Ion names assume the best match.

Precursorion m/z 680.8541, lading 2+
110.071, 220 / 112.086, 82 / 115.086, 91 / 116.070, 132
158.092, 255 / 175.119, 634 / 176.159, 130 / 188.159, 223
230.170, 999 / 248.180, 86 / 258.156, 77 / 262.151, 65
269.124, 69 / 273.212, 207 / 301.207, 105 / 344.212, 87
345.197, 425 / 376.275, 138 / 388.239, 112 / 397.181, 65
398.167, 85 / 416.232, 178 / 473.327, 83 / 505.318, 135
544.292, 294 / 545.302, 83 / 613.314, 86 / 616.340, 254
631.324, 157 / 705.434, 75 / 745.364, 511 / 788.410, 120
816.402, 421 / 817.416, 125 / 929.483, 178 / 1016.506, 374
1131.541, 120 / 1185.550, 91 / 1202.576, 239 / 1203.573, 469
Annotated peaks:
* 175.119 = y1 +R
* 545.302 = y4 +LQE
* 616.340 = y5 +A
* 817.416 = y7 +SN
* 1016.506 = y9 +AQ
* 345.197 = b1 +(tmt)-N(deam)
* 416.232 = b2 +A
* 544.292 = b3 +Q
* 631.324 = b4 +S
* 745.364 = b5 +N
* 816.402 = b6 +A
* 929.483 = b7 +L
* 158.092 = y1-NH3
* 613.314 = b4-H2O
* 388.239 = a2
* 788.410 = a6
* 112.086 = immonium R-NH3
* 230.170 = tag ion
Top hit: (tmt)-N(deam)AQSNALQER (secure, 99%)
Mods: a TMT 6/10/11-plex tag on the N-terminus and deamidation on N1; Formula: C52[13C]4H94N17[15N]O21; Precursor mass error: -0.7 ppm; Source protein: Cation-independent mannose-6-phosphate receptor (IGF2R, P11717); Position in protein: 2437-2446; Measured neutral mass: 1359.694 Da; Residues the ladder does not order: Q8-E9

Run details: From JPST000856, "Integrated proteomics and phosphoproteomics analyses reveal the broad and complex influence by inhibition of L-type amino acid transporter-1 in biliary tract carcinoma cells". The specimen is from Homo sapiens. Experimental condition: strain: KKU-213; material: biliary tract cancer cells; extract: whole proteome. Proteolytic enzyme: trypsin. Spectra from Q Exactive.